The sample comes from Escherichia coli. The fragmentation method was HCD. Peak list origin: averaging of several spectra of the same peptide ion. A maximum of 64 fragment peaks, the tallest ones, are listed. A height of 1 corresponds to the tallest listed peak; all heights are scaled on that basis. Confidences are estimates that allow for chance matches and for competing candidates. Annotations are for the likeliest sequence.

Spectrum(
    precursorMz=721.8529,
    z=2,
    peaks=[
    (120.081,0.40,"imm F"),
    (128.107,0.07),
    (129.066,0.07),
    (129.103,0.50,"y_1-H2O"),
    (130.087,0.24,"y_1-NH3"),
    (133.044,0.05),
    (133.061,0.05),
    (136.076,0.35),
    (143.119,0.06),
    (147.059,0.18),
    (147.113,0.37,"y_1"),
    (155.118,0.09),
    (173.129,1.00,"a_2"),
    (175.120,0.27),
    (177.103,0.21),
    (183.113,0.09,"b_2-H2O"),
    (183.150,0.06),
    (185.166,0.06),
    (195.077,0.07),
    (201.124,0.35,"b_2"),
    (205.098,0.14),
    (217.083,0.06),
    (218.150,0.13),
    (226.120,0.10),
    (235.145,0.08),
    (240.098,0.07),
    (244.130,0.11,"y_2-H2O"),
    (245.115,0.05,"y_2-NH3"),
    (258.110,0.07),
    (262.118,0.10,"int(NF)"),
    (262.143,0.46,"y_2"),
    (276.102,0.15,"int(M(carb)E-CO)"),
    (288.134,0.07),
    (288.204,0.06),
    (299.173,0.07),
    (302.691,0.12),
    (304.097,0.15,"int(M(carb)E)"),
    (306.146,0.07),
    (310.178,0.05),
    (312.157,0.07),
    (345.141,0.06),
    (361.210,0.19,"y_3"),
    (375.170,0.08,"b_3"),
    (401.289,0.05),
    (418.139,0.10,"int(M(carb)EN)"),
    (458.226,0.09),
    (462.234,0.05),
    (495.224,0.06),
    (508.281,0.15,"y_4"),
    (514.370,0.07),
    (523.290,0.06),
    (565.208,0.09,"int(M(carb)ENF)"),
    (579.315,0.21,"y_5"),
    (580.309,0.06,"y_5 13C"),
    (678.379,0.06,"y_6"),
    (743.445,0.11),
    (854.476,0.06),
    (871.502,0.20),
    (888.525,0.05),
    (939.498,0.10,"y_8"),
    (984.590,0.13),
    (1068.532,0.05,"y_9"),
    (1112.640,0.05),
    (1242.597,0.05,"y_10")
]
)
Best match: TVM(carb)ENFVAFVDK (firm, 99%)
Modifications: carbamylation on M3
Theoretical neutral mass: 1441.6912 Da
Cleavages seen: 9 of 11
Residues whose order the peaks leave open: T1-V2, N5-F6